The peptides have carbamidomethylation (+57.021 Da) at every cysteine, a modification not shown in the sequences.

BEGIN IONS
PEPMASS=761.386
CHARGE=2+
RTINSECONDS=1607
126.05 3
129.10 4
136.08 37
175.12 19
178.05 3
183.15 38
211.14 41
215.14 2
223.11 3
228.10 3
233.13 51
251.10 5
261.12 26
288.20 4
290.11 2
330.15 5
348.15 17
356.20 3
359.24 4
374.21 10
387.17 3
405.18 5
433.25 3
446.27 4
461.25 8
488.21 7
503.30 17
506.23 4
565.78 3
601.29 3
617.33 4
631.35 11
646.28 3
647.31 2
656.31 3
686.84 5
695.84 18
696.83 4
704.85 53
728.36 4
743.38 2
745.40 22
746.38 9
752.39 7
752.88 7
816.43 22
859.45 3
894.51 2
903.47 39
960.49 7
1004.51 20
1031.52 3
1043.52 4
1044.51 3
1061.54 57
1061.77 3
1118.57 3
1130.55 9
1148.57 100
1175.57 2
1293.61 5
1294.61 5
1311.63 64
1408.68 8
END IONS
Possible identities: {"LPYSGTSANQGSAIR": "99%"}
Chemical formula: C64H104N20O23 | Theoretical neutral mass: 1520.7583 Da | Explained intensity: 89% | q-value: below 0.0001 | Neutral mass: 1520.757 Da
Ion assignments: 1148.57 y12 | 1311.63 y13 | 1061.54 y11 | 704.85 y14++ | 233.13 int PY-CO | 211.14 b2 | 903.47 y9 | 183.15 a2 | 136.08 imm. Y | 261.12 int PY | 816.43 y8 | 745.40 y7 | 1004.51 y10 | 175.12 y1 | 695.84 y14-H2O++ | 348.15 int PYS | 503.30 y5 | 631.35 y6 | 374.21 b3 | 1130.55 y12-H2O | 461.25 b4 | 1408.68 y14 | 752.88 prec-NH3++ | 752.39 prec-H2O++ | 1294.61 y13-NH3 | 330.15 int PYS-H2O | 251.10 int YS | 405.18 int PYSG | 1043.52 y11-H2O | 506.23 int PYSGT | 446.27 y4 | 288.20 y2 | 359.24 y3 | 223.11 int YS-CO | 356.20 b3-H2O | 1044.51 y11-NH3 | 565.78 y12-H2O++ | 656.31 y13++ | 433.25 a4 | 647.31 y13-H2O++

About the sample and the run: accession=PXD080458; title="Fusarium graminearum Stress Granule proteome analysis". The sample under study is from Fusarium graminearum. The sample: extract: stress granule-enriched fraction. The protein sample was treated with trypsin for digestion. Acquisition was done on Q Exactive.